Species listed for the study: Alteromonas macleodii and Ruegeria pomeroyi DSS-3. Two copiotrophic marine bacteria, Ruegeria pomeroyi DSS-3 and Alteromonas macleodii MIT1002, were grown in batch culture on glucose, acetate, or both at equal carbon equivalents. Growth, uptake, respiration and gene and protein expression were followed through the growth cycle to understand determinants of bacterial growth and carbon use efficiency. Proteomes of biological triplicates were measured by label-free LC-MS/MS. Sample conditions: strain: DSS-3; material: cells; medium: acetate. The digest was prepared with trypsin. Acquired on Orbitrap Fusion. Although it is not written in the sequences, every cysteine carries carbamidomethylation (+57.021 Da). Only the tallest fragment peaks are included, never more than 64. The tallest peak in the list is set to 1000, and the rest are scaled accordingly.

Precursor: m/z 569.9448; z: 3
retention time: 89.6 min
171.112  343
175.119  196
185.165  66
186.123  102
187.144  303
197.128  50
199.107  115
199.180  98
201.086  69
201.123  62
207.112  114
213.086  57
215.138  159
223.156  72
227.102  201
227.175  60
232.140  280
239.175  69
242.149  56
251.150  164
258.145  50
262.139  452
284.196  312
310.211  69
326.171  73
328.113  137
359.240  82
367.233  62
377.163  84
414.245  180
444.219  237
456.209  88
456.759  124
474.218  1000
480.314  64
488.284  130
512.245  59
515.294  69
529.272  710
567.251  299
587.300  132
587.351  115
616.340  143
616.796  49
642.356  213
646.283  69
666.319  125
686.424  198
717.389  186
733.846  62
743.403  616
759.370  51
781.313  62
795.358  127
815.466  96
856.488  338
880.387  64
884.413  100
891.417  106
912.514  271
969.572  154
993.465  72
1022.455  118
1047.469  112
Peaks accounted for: 262.139 y(2), 377.163 y(3), 474.218 y(4), 587.300 y(5), 1047.469 y(9), 616.796 y(11)++, 733.846 y(13)++, 242.149 b(3), 891.417 b(9), 1022.455 b(10), 456.209 y(4)-H2O, 759.370 b(8)-NH3, 258.145 internal-GIS, 310.211 internal-VIP, 326.171 internal-IPD, 328.113 internal-PDD
Proposed sequence: AGISFGKDDMVIPDDK
Confidence: secure, 99%
Modifications: none; Precursor mass error: -3.5 ppm; Bonds covered: 9 of 15; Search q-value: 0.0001; Organism: Ruegeria pomeroyi; Order taken from the database: A1-I3, S4-F5, G6-K7, D15-K16
Likely interfering peptide: HLSNDVEPEVVEALR [z=3] - 175.119 y(1), 251.150 b(2), 359.240 y(3), 488.284 y(4), 567.251 b(5), 587.351 y(5), 666.319 b(6), 795.358 b(7), 912.514 y(8)